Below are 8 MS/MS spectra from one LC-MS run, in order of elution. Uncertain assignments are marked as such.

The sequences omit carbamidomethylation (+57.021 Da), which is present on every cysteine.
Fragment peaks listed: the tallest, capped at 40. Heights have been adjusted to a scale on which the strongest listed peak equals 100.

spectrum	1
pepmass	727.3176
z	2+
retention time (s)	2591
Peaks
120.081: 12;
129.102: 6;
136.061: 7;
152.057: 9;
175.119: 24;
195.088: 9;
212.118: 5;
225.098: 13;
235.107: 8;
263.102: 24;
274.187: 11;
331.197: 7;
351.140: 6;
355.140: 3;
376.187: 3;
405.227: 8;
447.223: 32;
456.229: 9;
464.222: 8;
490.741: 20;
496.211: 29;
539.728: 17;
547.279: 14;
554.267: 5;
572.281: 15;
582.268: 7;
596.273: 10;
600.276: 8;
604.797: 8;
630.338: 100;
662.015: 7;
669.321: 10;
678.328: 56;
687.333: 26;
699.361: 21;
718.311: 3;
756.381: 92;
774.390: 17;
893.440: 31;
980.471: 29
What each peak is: 175.12: y1 | 274.19: y2 | 405.23: y3 | 630.34: y5 | 496.21: y8 2+ | 539.73: y9 2+ | 596.27: y10 2+ | 263.10: b2 | 376.19: b3 | 600.28: b5 | 699.36: y6-H3PO4 | 756.38: y7-H3PO4 | 893.44: y8-H3PO4 | 447.22: y8-H3PO4 2+ | 980.47: y9-H3PO4 | 490.74: y9-H3PO4 2+ | 547.28: y10-H3PO4 2+ | 604.80: y11-H3PO4 2+ | 582.27: b5-H2O | 235.11: a2 | 572.28: a5 | 678.33: parent-H3PO4 2+ | 718.31: parent-H2O 2+ | 195.09: internal-HG | 225.10: internal-SH | 456.23: internal-PQMV | 120.08: F immonium
Best candidate: FDLSHGS[Phospho]PQMVR
Certainty: firm
Species: Homo sapiens; Observed mass: 1452.621 Da; Order taken from the database: F1-D2, G6-S7, P8-Q9

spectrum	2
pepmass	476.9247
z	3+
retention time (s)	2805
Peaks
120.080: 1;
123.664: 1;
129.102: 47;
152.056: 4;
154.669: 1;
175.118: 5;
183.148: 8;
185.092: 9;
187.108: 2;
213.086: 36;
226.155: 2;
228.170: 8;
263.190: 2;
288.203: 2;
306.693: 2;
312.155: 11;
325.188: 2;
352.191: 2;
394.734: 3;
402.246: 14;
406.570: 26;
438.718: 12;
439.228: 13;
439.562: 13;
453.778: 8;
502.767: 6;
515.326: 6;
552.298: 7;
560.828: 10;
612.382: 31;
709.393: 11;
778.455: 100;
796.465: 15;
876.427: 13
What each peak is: 175.12: y1 | 288.20: y2 | 402.25: y3 | 515.33: y4 | 612.38: y5 | 306.69: y5 2+ | 876.43: y7 | 438.72: y7 2+ | 502.77: y8 2+ | 552.30: y9 2+ | 439.23: y11 3+ | 778.46: y7-H3PO4 | 453.78: y8-H3PO4 2+ | 560.83: y10-H3PO4 2+ | 183.15: a2 | 185.09: internal-PD-CO | 213.09: internal-PD | 226.16: internal-KP | 228.17: internal-VK | 312.16: internal-PDV | 325.19: internal-PIN | 439.56: y11 3+ 13C
Best candidate: LPDVKPS[Phospho]PINLR
Certainty: firm
Species: Homo sapiens; Observed mass: 1427.752 Da; Order taken from the database: P2-D3, P6-S7

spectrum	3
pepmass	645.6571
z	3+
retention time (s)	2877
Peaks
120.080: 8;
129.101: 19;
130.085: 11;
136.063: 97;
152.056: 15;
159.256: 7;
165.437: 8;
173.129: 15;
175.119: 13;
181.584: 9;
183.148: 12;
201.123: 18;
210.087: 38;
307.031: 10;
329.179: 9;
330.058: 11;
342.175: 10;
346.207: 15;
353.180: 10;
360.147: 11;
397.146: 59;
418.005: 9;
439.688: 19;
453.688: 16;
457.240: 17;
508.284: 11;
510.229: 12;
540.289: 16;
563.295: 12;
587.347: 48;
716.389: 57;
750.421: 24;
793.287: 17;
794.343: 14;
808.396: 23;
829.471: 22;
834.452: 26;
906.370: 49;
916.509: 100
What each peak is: 346.21: y3 | 587.35: y5 | 716.39: y6 | 829.47: y7 | 916.51: y8 | 793.29: b7 | 397.15: b7 2+ | 906.37: b8 | 453.69: b8 2+ | 510.23: b9 2+ | 129.10: y1-H2O | 130.09: y1-NH3 | 201.12: y2-NH3 | 329.18: y3-NH3 | 457.24: y4-NH3 | 808.40: b8-H3PO4
Best candidate: KHSS[Phospho]TGDLLSLELQQAK
Certainty: speculative
Alternative assignments: KHS[Phospho]STGDLLSLELQQAK [speculative]; KHSST[Phospho]GDLLSLELQQAK [speculative]
The doubt is over which residue is modified.
Species: Homo sapiens; Observed mass: 1933.949 Da

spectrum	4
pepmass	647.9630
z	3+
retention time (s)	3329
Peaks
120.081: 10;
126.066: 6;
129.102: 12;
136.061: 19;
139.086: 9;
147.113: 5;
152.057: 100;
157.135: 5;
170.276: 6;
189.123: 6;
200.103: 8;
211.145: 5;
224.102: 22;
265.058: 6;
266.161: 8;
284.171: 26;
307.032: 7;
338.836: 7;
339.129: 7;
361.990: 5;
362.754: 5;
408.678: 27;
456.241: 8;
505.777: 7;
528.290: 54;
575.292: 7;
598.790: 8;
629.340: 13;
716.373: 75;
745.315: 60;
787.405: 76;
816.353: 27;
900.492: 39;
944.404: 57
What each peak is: 147.11: y1 | 284.17: y2 | 528.29: y4 | 629.34: y5 | 716.37: y6 | 787.41: y7 | 900.49: y8 | 265.06: b2 | 129.10: y1-H2O | 266.16: y2-H2O | 505.78: y9-H2O 2+ | 224.10: b3-H3PO4 | 339.13: b4-H3PO4 | 745.32: b8-H3PO4 | 816.35: b9-H3PO4 | 944.40: b10-H3PO4 | 200.10: internal-AQ | 120.08: F immonium
Best candidate: S[Phospho]PGDFTSAAQLASTPFHK
Certainty: good
Species: Homo sapiens; Observed mass: 1940.867 Da; Order taken from the database: S1-P2, G3-Q10, P15-F16

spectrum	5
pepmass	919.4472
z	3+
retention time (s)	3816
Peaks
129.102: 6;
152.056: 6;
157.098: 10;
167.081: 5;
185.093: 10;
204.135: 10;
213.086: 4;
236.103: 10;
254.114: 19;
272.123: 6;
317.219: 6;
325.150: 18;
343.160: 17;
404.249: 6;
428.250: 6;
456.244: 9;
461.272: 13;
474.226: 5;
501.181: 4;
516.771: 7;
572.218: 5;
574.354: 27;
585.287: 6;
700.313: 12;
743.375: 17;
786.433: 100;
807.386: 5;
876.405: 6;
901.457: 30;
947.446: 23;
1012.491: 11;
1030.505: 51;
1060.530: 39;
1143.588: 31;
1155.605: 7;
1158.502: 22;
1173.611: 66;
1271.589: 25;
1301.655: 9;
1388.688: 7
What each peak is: 204.14: y2 | 317.22: y3 | 404.25: y4 | 461.27: y5 | 574.35: y6 | 786.43: y8 | 901.46: y9 | 1030.51: y10 | 1143.59: y11 | 1301.66: y13 | 1388.69: y14 | 743.38: y15 2+ | 807.39: b7 | 1158.50: b10 | 1271.59: b11 | 129.10: y1-H2O | 1012.49: y10-H2O | 876.41: b8-H3PO4 | 947.45: b9-H3PO4 | 474.23: b9-H3PO4 2+ | 1060.53: b10-H3PO4 | 1173.61: b11-H3PO4 | 157.10: internal-PS-CO | 167.08: internal-PS-H2O | 185.09: internal-PS | 213.09: internal-DP | 254.11: internal-PSS-H2O | 272.12: internal-PSS | 343.16: internal-PSSA | 456.24: internal-PSSAI | 585.29: internal-PSSAIE
Best candidate: KYDLESAS[Phospho]AILPSSAIEDPDLGSLGK
Certainty: good
Alternative assignments: KYDLES[Phospho]ASAILPSSAIEDPDLGSLGK [speculative]
The doubt is over which residue is modified.
Species: Homo sapiens; Observed mass: 2755.320 Da; Order taken from the database: K1-A7, S8-I10, S14-A15, P19-D20, G25-K26

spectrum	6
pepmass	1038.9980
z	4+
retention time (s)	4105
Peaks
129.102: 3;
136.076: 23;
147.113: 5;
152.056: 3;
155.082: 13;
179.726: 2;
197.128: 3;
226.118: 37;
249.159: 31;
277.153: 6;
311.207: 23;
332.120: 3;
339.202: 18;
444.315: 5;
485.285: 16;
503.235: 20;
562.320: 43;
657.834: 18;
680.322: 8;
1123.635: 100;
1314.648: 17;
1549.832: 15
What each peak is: nothing assigned
Best candidate: no peptide assigned
Observed mass: 4151.963 Da

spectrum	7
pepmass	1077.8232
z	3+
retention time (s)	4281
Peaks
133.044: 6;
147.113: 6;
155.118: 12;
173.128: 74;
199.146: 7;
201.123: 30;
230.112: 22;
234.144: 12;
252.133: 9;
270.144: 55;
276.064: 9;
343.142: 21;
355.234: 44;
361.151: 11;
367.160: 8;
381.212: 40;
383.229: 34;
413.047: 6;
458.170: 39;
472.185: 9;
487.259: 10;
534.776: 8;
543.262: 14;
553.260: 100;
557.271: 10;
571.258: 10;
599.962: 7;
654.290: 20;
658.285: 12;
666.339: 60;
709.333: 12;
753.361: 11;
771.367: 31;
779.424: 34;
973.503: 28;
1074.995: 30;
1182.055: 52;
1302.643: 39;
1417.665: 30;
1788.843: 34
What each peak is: 147.11: y1 | 234.14: y2 | 381.21: y3 | 553.26: y5 | 666.34: y6 | 779.42: y7 | 973.50: y9 | 487.26: y9 2+ | 1302.64: y12 | 1417.67: y13 | 709.33: y13 2+ | 1788.84: y16 | 1075.00: y19 2+ | 1182.06: y21 2+ | 201.12: b2 | 270.14: b3-H3PO4 | 383.23: b4-H3PO4 | 543.26: b5-H3PO4 | 658.29: b6-H3PO4 | 771.37: b7-H3PO4 | 173.13: a2 | 230.11: internal-TQ | 276.06: internal-CD | 343.14: internal-TQM-H2O | 361.15: internal-TQM | 133.04: C(cam) immonium
Best candidate: TVS[Phospho]LCDITITQMLEEDSNQGHLIGDFSK
Certainty: firm
Species: Homo sapiens; Observed mass: 3230.448 Da; Order taken from the database: T1-V2, S3-I7, T8-I9, T10-M12, L13-E15, S17-Q19, G20-H21, G24-D25

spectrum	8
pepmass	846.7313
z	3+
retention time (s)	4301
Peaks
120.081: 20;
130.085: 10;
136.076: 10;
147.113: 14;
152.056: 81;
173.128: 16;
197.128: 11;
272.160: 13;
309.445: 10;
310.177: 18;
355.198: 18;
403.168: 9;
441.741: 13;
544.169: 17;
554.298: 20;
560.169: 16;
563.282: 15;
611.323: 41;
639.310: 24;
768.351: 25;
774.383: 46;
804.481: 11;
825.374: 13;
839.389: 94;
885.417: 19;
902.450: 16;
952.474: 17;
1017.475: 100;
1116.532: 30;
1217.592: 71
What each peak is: 147.11: y1 | 310.18: y2 | 554.30: y4 | 611.32: y5 | 774.38: y6 | 902.45: y7 | 1017.48: y8 | 1116.53: y9 | 1217.59: y10 | 130.09: y1-NH3 | 885.42: y7-NH3 | 639.31: b8-H3PO4 | 768.35: b9-H3PO4 | 839.39: b10-H3PO4 | 952.47: b11-H3PO4 | 272.16: internal-ITG | 136.08: Y immonium
Best candidate: VS[Phospho]LGGDGAEAITGLTVDQYGMLYK
Certainty: firm
Species: Homo sapiens; Observed mass: 2537.172 Da; Order taken from the database: V1-L14, M21-L22

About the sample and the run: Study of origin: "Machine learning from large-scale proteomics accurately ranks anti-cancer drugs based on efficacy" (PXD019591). The sample comes from Homo sapiens. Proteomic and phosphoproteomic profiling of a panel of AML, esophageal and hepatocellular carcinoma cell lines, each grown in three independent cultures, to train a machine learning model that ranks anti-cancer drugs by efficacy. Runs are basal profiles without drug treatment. Experimental condition: material: cancer cell line. The proteins had been digested by trypsin. Mass spectrometer: Q Exactive Plus.